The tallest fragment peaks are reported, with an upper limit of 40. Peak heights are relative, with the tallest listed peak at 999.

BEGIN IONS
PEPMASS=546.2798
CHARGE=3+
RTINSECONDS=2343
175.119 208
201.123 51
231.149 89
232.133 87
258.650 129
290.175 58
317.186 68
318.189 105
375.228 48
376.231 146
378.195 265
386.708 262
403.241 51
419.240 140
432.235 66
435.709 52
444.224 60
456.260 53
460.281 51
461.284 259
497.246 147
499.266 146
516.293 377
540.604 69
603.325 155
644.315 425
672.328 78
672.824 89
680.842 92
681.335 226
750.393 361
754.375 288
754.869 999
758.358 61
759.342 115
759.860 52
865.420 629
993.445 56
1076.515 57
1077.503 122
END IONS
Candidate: KFQRPN[Deamidated]DFSPPFR
Probability correct: 85%
Other candidates: KFQ[Deamidated]RPNDFSPPFR, 10%
The fragments leave the site open.
Modifications: deamidation on N6; Chemical formula: C76H109N21O20; Theoretical neutral mass: 1635.8158 Da; Precursor error: +1.1 ppm; Intensity explained: 70%; Bond coverage: 9 of 12; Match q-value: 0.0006
Labelled peaks (best match): 754.869 y12++; 865.420 y7+; 516.293 y4+; 750.393 y6+; 378.195 b6-NH3++; 386.708 b6++; 681.335 y11++; 175.119 y1+; 603.325 y5+; 497.246 internal-QRPN[Deamidated]; 499.266 y4-NH3+; 376.231 a3+; 419.240 y3+; 258.650 y4++; 1077.503 y9+; 672.824 y11-NH3++; 672.328 y11-H2O++; 540.604 prec-NH3+++; 432.235 internal-FQR; 444.224 b7++; 435.709 b7-NH3++

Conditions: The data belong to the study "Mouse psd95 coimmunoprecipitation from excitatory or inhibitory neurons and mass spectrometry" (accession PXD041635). The sample was obtained from Mus musculus. Sample details: genotype: PSD95-GFP knock-in, Cre in CaMKII excitatory neurons; neuron type: excitatory; extract: GFP nanobody pull-down of PSD95 complexes. Proteins were subjected to digestion with trypsin. Acquisition: HCD on LTQ.